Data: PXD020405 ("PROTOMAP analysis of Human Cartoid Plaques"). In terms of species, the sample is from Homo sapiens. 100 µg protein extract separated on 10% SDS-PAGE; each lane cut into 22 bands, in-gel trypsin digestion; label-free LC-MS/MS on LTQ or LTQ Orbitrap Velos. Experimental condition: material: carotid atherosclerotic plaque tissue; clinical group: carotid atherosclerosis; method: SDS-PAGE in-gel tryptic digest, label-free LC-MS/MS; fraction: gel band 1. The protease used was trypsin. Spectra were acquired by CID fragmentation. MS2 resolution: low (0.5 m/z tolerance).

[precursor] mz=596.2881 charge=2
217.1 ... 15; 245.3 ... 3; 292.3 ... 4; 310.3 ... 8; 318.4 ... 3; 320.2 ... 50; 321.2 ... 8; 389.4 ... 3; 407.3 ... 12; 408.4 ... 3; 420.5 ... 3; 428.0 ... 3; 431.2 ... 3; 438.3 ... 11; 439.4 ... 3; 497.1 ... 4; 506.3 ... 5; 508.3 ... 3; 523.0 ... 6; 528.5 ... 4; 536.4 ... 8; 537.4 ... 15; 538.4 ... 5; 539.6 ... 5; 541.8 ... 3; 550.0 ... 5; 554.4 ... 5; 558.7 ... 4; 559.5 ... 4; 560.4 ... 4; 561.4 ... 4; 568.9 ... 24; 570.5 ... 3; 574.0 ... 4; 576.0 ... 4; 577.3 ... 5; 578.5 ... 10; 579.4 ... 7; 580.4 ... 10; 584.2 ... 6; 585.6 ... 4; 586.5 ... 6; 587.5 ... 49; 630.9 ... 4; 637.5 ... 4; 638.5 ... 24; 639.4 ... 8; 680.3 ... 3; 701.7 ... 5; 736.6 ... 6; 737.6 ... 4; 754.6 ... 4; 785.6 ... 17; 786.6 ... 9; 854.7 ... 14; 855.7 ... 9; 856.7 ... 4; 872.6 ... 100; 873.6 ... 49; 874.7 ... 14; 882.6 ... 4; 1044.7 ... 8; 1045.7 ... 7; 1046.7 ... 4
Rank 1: FD[Carbamidomethyl]SFTVQYK (likely, 80%); or [Carbamidomethyl]-FDSFTVQYK (unlikely, 10%)
Localization is not certain.
From protein: Tenascin-X (TNXB, P22105); Species: Homo sapiens
Fragment assignments for the first candidate: 310.3 y2, 320.2 b2, 389.4 b3-H2O, 407.3 b3, 408.4 b3 13C, 438.3 y3, 439.4 y3 13C, 536.4 b4-H2O, 537.4 y4, 538.4 y4 13C, 554.4 b4, 587.5 p-H2O 2+, 637.5 b5-H2O, 638.5 y5, 639.4 y5 13C, 785.6 y6, 786.6 y6 13C, 872.6 y7, 873.6 y7 13C, 882.6 b7, 1044.7 y8